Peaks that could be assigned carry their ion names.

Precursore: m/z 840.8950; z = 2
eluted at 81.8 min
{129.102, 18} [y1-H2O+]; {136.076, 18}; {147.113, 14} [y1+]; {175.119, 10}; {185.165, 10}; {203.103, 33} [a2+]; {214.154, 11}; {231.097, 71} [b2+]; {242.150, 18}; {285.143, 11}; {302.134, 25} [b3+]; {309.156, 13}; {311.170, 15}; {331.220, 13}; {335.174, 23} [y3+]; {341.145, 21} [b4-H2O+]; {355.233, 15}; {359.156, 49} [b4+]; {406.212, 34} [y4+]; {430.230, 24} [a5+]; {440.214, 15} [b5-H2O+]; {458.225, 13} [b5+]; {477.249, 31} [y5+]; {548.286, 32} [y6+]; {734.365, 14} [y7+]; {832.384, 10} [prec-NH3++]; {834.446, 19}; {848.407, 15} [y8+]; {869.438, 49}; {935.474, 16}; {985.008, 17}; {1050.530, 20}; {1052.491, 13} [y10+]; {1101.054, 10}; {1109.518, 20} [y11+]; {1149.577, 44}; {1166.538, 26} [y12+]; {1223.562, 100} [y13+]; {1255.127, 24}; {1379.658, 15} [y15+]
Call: TEAGVGGGGFNWAAAGMK
Probability: 99%
Formula: C73H109N21O23S
Calculated monoisotopic mass: 1679.7726 Da
Precursor error: +1.7 ppm
Share of listed intensity explained: 65%
Bonds covered: 14 of 17
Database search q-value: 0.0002
From protein: Nuclear pore complex protein Nup153 (A0A0F7STS7)
Protein positions: 952-969

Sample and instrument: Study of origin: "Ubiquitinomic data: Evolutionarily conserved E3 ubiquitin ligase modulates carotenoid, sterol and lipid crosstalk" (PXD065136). Sample organism: Phaffia rhodozyma. The sample: strain: CBS 6938; genotype: wild type; material: cells; time: 12 h culture; extract: K-ε-GG ubiquitin remnant peptide enrichment. Digestion of the proteins employed trypsin. Precursors were fragmented using HCD; instrument: Q Exactive HF-X.